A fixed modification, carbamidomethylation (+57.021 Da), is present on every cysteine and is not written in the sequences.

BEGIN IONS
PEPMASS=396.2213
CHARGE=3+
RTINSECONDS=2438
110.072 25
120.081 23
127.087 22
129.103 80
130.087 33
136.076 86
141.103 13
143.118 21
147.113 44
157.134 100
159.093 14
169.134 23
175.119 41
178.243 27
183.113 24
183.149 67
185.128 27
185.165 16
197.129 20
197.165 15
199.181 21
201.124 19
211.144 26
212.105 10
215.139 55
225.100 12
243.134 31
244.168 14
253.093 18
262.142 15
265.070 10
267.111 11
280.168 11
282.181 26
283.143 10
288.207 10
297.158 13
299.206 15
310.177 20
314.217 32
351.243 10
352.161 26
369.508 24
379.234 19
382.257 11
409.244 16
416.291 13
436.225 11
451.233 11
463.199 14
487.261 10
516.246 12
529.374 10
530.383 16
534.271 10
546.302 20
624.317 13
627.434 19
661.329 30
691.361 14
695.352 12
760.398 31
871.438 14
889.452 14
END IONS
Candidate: ALLEVN(deam)HVYK
Match confidence: 0.99
PTMs: deamidation on N6 | Calculated mass: 1185.6394 Da | Precursor error: +2.3 ppm | Backbone bonds with an ion: 7 of 9 | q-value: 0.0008 | Precursor neutral mass: 1185.642 Da | Order taken from the database: A1-L2, L3-E4
Peak labels: {"110.072": "imm H", "129.103": "y1-H2O", "130.087": "y1-NH3", "136.076": "imm Y", "147.113": "y1", "157.134": "a2", "185.128": "b2", "310.177": "y2", "352.161": "int(VN(deam)H)", "409.244": "y3", "451.233": "int(VN(deam)HV)", "546.302": "y4", "624.317": "b6-NH3", "661.329": "y5", "760.398": "y6", "871.438": "y7-H2O"}

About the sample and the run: Taxonomy: Moorella thermoacetica ATCC 39073. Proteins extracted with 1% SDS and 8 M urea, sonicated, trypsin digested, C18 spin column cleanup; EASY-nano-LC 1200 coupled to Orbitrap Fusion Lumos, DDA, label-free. Conditions of this sample: strain: ATCC 39073. Digestion protease: trypsin. Instrument and fragmentation method: Orbitrap Fusion Lumos, HCD.